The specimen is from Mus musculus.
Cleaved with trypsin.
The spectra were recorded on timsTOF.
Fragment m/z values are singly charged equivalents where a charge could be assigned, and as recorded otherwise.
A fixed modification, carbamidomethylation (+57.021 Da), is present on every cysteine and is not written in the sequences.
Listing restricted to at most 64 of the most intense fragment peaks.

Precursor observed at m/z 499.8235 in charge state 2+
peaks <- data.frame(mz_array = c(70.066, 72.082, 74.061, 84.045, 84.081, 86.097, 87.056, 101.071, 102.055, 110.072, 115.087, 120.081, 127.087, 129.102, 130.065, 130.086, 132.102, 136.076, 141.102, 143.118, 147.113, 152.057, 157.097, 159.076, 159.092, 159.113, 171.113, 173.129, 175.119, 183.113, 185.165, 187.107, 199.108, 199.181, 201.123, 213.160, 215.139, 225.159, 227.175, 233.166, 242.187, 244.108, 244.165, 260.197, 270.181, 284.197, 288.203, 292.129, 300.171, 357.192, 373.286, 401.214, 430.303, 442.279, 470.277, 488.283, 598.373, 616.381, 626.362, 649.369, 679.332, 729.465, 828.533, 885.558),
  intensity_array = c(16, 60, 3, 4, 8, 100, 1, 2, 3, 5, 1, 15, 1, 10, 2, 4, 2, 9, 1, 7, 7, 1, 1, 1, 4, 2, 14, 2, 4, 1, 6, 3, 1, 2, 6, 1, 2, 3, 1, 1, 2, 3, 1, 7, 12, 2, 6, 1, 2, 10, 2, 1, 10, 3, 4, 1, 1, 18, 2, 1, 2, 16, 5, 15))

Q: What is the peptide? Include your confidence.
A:
#1 LGVLWGLLK - 0.99

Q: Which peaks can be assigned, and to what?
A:
immonium V: 72.082
immonium K-NH3: 84.081
immonium L/I: 86.097
y1-H2O: 129.102
y1-NH3: 130.086
a2: 143.118
y1: 147.113
internal GV: 157.097
immonium W: 159.092
b2: 171.113
internal VL-CO: 185.165
internal LL-CO: 199.181
internal VL: 213.160
internal LL: 227.175
a3: 242.187
internal WG: 244.108
y2: 260.197
b3: 270.181
internal GLL: 284.197
internal LW: 300.171
internal LWG: 357.192
y4: 430.303
internal LWGL: 470.277
a6: 598.373
y5: 616.381
b6: 626.362
y6: 729.465
y7: 828.533
y8: 885.558

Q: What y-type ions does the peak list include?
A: y1, y2, y4, y5, y6, y7 and y8.

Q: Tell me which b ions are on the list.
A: b2, b3 and b6.